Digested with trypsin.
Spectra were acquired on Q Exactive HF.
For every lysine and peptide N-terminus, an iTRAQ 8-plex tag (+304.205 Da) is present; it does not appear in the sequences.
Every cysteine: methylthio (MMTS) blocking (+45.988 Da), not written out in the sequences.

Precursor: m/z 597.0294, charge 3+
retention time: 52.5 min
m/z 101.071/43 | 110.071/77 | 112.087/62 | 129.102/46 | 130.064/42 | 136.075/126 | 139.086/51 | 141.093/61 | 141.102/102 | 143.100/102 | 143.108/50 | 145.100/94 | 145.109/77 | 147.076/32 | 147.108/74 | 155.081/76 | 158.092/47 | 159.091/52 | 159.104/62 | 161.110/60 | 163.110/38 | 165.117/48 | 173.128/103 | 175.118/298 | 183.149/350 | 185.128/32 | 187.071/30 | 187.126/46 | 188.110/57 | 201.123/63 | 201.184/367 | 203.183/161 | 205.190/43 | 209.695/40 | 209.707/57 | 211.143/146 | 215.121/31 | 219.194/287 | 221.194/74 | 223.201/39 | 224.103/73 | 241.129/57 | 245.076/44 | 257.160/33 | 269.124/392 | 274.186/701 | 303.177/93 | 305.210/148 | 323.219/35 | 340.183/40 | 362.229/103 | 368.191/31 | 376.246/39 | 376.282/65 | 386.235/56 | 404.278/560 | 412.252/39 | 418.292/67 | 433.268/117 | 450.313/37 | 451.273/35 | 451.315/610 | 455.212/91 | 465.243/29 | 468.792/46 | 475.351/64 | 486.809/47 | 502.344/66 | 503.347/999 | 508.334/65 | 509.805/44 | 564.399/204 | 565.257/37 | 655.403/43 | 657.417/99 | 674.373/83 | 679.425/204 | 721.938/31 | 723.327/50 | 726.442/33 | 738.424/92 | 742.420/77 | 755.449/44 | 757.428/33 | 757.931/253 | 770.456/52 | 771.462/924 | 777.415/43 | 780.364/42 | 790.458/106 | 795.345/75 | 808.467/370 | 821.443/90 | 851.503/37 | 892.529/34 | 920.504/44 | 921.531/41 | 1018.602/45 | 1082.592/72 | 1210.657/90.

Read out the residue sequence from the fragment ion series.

Precursor m/z 597.0294 at 3+ works out to 1788.066 Da neutral mass.

y ions, from the C-terminus, starting at water plus a proton (19.018):
y1 451.315: +432.297 = K(+304.21)
y2 564.399: +113.084 = L/I
y3 679.425: +115.026 = D
y4 808.467: +129.042 = E
y6 1018.602: +210.135 = a gap consistent with L/I + P
From: last y ion; to: whole peptide (MH+); difference: 770.47 = a gap, left open

b ladder (N-terminus first), start = proton (1.007):
b1 404.278: +403.271 = V with the terminal +304.21
b2 503.347: +99.069 = V
b4 657.417: +154.070 = a gap consistent with G + P
b5 771.462: +114.045 = N

Partial sequence: VV(154.070 Da)N(210.135 Da)EDLK. L is written for L/I.

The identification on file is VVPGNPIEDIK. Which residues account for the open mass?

154.070 Da is PG, whose residues add up to 154.074.
210.135 Da is PI, whose residues add up to 210.137.
Calculated mass 1788.061 Da; observed 1788.066 Da.

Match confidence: 99%
Identified fragments: y1 451.315, y2 564.399, y3 679.425, y4 808.467, y6 1018.602, y6 2+ 509.805, b1 404.278, b2 503.347, b4 657.417, b5 771.462, y2-NH3 2+ 274.186, y4-H2O 790.458, a1 376.282, a2 475.351, int. PG 155.081, int. PI-CO 183.149, int. PI 211.143, int. ED 245.076, int. PGN 269.124, int. PIE 340.183, int. VPGN 368.191, int. PIED 455.212, tag ion 305.210